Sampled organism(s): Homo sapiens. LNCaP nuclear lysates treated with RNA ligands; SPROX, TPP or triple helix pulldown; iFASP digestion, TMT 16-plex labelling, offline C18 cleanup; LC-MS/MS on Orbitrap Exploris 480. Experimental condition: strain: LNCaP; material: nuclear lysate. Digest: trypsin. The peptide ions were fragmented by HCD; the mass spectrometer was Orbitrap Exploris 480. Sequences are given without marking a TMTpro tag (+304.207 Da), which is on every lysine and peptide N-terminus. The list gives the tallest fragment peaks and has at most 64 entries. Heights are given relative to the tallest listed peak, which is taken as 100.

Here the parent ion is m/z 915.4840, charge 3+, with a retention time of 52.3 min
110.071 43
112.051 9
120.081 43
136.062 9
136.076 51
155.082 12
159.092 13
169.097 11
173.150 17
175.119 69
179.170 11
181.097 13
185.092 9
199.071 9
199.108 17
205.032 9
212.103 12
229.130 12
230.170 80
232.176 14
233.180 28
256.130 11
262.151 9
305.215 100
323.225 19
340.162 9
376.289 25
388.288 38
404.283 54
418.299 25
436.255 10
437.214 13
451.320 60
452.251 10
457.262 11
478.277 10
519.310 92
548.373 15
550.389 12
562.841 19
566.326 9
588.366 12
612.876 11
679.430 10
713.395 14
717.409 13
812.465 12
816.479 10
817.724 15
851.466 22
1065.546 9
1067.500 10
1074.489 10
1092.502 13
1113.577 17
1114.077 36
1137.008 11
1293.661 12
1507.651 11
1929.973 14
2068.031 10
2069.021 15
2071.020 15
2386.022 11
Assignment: VDPTVENEETFMNRVEVK (90%)
Modified residues: only the fixed ones
Elemental formula: C107[13C]14H196N26[15N]4O39S
Error: -1.7 ppm
Bond coverage: 7 of 17
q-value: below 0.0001
Source protein: Mortality factor 4-like protein 1 (MORF4L1, Q9UBU8)
Residues: 179-196
Measured neutral mass: 2743.430 Da
Order not shown by the fragments: P3-T4, E6-V15
Fragment matches: 451.320 y1; 550.389 y2; 679.430 y3; 1113.577 y16++; 404.283 b1; 519.310 b2; 717.409 b4; 816.479 b5; 376.289 a1; 588.366 a3; 120.081 imm F; 305.215 tag ion; 1114.077 y16++ iso1